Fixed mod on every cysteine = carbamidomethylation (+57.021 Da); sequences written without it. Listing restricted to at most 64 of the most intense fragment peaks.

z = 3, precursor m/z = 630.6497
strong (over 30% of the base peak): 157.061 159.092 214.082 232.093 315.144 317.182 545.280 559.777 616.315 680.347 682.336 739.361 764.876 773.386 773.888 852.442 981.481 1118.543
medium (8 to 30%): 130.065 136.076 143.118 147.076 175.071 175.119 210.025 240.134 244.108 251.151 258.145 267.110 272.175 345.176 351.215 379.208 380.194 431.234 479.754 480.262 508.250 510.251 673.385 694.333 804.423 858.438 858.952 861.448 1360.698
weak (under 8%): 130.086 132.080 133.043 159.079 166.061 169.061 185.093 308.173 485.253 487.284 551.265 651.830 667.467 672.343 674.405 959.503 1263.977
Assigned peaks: y1 175.119 | y3 431.234 | y4 545.280 | y5 682.336 | y6 739.361 | y7 852.442 | y8 981.481 | y9 1118.543 | y9++ 559.777 | y10++ 616.315 | y11++ 651.830 | y12++ 680.347 | y13++ 773.386 | y15++ 858.438 | b2 175.071 | b3 232.093 | b4 345.176 | y9-NH3++ 551.265 | y13-NH3++ 764.876 | b2-H2O 157.061 | b3-H2O 214.082 | a2 147.076 | a4 317.182 | internal SGL-H2O 240.134 | internal WG 244.108 | internal IH 251.151 | internal SGL 258.145 | internal HE 267.110 | internal LGH 308.173 | internal WGA 315.144 | internal GAIH 379.208 | internal IHE 380.194 | imm(W) 159.092 | y13++ isotope 773.888
Ranking: {"SSGLWGAIHELGHNQQR": "very strong"}
Mods: none | Molecular formula: C81H124N28O25 | Monoisotopic mass: 1888.9292 Da | Error: -1.0 ppm | Precursor neutral mass: 1888.927 Da | Order taken from the database: none

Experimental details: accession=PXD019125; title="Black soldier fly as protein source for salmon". Source species: Salmo salar. Recorded for this sample: material: skin mucus; time: 7 weeks of feeding. Proteins were digested with trypsin. Spectra were acquired by HCD fragmentation; the instrument was Q Exactive.